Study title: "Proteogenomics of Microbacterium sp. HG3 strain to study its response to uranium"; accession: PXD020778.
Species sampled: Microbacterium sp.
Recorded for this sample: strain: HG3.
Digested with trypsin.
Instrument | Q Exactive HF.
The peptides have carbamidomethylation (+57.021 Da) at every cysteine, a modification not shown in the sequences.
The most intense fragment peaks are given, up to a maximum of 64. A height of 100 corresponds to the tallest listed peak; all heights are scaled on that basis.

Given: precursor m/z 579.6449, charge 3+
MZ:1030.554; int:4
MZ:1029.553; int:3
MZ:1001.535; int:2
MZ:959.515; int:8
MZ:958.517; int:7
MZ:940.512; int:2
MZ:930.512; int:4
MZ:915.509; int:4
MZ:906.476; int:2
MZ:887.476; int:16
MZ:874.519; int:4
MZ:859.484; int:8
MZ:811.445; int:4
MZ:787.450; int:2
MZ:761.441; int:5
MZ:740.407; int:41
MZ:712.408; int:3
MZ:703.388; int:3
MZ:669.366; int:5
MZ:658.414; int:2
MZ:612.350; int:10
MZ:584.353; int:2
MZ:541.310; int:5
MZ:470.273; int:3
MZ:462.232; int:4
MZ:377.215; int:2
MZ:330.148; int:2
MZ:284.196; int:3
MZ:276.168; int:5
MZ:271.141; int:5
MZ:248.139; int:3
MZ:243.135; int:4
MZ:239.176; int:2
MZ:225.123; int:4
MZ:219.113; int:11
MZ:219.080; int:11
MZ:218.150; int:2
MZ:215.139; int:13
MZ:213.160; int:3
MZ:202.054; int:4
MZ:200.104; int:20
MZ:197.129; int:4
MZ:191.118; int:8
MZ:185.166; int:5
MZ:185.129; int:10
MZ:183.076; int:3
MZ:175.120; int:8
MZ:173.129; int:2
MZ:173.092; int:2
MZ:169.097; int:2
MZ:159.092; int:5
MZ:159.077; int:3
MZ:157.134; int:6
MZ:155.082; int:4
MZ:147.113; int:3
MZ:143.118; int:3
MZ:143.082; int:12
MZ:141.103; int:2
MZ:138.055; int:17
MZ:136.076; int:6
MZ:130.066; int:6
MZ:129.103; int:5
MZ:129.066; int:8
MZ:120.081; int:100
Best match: AM(ox)LPFRVPAYIGETR
Match confidence: probable, 90%
Modified residues: oxidation on M2
Precursor error: +2.8 ppm
Explained intensity: 31%
Bond coverage: 6 of 14
Neutral mass: 1735.913 Da
Order not shown by the fragments: A1-M2, P4-V7, P8-I11, G12-E13
Labelled peaks: y1 = 175.120; y2 = 276.168; y4 = 462.232; y8 = 906.476; y12++ = 703.388; b2 = 219.080; b2-CH4SO = 155.082; imm(F) = 120.081; imm(Y) = 136.076